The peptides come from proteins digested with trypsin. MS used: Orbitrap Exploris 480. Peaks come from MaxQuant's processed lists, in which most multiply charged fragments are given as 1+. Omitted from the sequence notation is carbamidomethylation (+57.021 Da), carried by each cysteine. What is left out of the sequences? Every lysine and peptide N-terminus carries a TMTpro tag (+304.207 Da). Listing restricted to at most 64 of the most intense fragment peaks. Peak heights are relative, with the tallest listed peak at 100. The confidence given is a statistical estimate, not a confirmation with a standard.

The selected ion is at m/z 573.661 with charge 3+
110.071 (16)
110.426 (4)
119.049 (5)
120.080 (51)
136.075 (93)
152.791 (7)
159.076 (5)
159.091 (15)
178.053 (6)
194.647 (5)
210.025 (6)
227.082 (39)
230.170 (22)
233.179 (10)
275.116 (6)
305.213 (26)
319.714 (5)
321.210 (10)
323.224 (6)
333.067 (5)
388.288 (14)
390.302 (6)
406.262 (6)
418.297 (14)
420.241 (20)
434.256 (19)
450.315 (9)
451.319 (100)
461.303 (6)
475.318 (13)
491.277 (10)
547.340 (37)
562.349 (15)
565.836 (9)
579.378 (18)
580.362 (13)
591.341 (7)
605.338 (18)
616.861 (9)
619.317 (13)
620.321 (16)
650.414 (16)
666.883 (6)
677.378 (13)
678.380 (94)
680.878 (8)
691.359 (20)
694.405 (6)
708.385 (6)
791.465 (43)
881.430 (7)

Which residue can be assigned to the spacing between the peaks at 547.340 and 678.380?
With a residue mass of 131.040, methionine (M) matches the gap of 131.040.

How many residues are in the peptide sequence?
Residues: 9.

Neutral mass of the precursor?
1717.961 Da, obtained as 3 × (m/z − 1.00728).

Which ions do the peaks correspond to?
136.08 = immonium Y; 305.21 = intact tag; 406.26 = a1; 434.26 = b1; 451.32 = y1; 547.34 = b2; 562.35 = y2-NH3; 579.38 = y2; 650.41 = y3; 678.38 = b3; 791.47 = b4

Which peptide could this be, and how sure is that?
EIMLYDAQK
Probability: 0.99
Alternative assignments: none in contention

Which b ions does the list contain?
b1, b2, b3 and b4.

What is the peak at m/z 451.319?
You are looking at y1 at m/z 451.319, which corresponds to the last residue (K), charge 1+.

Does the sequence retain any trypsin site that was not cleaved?
Zero.

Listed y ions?
y1, y2 and y3.